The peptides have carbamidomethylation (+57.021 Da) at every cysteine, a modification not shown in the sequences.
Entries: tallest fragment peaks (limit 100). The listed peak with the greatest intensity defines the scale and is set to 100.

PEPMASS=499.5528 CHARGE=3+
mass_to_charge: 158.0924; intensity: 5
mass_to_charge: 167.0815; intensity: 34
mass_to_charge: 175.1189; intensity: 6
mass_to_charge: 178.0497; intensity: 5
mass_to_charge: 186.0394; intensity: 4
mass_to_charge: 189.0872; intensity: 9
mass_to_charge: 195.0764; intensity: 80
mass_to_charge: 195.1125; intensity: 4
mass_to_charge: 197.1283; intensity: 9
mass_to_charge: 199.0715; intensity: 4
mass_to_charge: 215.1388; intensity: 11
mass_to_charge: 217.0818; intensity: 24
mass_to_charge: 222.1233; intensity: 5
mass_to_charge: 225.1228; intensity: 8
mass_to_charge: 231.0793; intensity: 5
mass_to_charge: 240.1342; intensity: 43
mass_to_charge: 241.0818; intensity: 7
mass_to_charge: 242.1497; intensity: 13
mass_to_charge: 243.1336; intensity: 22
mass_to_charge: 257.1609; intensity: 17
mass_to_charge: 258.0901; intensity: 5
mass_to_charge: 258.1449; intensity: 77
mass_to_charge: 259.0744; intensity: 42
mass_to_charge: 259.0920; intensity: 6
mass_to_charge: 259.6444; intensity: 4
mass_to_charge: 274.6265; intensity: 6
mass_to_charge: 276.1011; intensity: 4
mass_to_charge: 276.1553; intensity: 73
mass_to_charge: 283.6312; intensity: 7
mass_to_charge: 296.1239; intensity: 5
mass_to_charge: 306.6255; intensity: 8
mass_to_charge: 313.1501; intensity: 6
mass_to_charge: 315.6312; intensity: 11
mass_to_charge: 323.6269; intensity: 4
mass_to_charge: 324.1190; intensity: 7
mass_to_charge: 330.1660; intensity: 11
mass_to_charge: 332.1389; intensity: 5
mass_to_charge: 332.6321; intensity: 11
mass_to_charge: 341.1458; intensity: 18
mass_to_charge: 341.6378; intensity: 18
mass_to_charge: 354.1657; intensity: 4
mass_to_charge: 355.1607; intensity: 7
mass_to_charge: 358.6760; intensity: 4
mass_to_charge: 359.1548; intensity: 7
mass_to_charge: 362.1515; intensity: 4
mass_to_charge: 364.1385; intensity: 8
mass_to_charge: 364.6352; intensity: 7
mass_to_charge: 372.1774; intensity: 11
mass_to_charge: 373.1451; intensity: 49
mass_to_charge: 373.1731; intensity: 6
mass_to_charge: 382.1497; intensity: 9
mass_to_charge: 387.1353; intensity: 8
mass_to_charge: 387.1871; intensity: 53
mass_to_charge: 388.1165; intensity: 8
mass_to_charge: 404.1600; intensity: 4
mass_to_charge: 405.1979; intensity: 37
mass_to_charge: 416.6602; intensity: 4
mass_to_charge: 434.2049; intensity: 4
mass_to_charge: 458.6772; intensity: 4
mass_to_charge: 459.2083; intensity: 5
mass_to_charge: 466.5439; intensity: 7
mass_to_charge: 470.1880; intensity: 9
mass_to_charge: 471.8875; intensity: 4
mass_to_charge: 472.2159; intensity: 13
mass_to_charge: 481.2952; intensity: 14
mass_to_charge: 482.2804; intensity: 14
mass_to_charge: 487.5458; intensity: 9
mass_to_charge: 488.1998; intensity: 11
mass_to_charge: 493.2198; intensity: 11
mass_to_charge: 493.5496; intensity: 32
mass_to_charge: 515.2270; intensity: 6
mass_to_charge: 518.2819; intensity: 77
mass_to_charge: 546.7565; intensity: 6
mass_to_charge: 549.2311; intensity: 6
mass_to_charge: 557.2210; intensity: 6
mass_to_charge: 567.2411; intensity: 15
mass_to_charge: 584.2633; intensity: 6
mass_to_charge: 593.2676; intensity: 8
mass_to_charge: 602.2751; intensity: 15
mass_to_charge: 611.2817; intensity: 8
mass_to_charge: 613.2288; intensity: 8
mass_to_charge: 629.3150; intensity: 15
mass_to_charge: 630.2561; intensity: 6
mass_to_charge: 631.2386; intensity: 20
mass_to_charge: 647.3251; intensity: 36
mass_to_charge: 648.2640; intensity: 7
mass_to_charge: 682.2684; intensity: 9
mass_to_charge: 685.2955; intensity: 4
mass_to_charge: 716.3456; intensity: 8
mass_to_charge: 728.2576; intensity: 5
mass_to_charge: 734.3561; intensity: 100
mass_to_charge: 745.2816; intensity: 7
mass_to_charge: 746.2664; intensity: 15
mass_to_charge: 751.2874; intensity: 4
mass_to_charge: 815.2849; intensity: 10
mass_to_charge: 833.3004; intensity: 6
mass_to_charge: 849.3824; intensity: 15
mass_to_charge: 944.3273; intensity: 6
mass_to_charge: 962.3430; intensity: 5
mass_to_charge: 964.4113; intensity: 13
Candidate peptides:
1. QM(+15.99)EKDN(+0.98)SELEEK: almost certain, 99%
PTMs: oxidation on M2 and deamidation on N6
Formula: C59H97N15O28S
Monoisotopic mass: 1495.6348 Da
Error: +1.2 ppm
Explained intensity: 66%
Bond coverage: 9 of 11
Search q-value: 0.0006
Organism: Homo sapiens
Stretches of unproven order: Q1-M2, E11-K12
Labelled peaks: 189.09 = internal SE-CO | 199.07 = internal SE-H2O | 215.14 = internal EL-CO | 217.08 = internal SE | 225.12 = internal EL-H2O | 241.08 = internal EE-H2O | 243.13 = internal EL | 258.09 = b2-H2O | 258.14 = y2-H2O | 259.07 = b2-NH3 | 259.09 = internal EE | 259.64 = y4++ | 276.10 = b2 | 276.16 = y2 | 315.63 = b5-H2O++ | 330.17 = internal SEL | 341.15 = b3-CH4SO | 354.17 = internal ELE-H2O | 355.16 = internal EKD-H2O | 358.68 = y6-H2O++ | 359.15 = internal KDN(+0.98) | 372.18 = internal ELE | 373.15 = b6-H2O++ | 373.17 = internal EKD | 382.15 = b6++ | 387.14 = b3-H2O | 387.19 = y3-H2O | 388.12 = b3-NH3 | 405.20 = y3 | 416.66 = b7-H2O++ | 459.21 = internal SELE | 488.20 = internal EKDN(+0.98) | 493.55 = precursor-H2O+++ | 515.23 = b4-H2O | 518.28 = y4 | 546.76 = y9++ | 584.26 = b5-CH4SO | 602.28 = y10-H2O++ | 611.28 = y10++ | 629.32 = y5-H2O | 630.26 = b5-H2O | 631.24 = b5-NH3 | 647.33 = y5 | 648.26 = b5 | 716.35 = y6-H2O | 734.36 = y6 | 745.28 = b6-H2O | 746.27 = b6-NH3 | 833.30 = b7-NH3 | 849.38 = y7 | 962.34 = b8-NH3 | 964.41 = y8

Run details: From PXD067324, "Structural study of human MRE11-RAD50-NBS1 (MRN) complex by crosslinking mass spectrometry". Species: Homo sapiens. Sample conditions: material: purified recombinant MRN complex with ATM and DNA; strain: Expi293F (expression host); treatment: BS3 crosslinking with 80 bp dsDNA, ATP and ATM; extract: in-gel trypsin digest. Protease: trypsin. Acquisition was done on Orbitrap Exploris 480. Multiply charged fragments may be listed at their singly charged m/z, since the data were charge-deconvoluted.